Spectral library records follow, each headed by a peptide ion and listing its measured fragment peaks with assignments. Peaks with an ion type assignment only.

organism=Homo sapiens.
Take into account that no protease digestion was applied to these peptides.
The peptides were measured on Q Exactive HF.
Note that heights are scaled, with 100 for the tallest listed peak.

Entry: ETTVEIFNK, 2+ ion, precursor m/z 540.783
<pre>
[84.045, 36%] E-H2O immonium,
[84.081, 44%] K-NH3 immonium,
[86.097, 85%] L/I immonium,
[102.055, 32%] a1,
[120.081, 58%] F immonium,
[129.102, 100%] y1-H2O,
[130.086, 22%] y1-NH3,
[147.113, 38%] y1,
[173.128, 68%] internal-TV-CO,
[201.123, 30%] internal-TV,
[203.103, 35%] a2,
[213.087, 34%] b2-H2O,
[215.139, 16%] internal-EI-CO,
[229.117, 22%] internal-VE,
[231.098, 25%] b2,
[243.132, 20%] internal-EI,
[244.128, 17%] y2-NH3,
[261.156, 81%] y2,
[262.118, 16%] internal-FN,
[314.134, 27%] b3-H2O,
[330.165, 25%] internal-TVE,
[391.198, 16%] y3-NH3,
[408.224, 72%] y3,
[521.308, 34%] y4,
[632.337, 19%] y5-H2O,
[650.350, 71%] y5,
[749.420, 24%] y6,
[850.471, 19%] y7
</pre>
How sure: very strong, 99%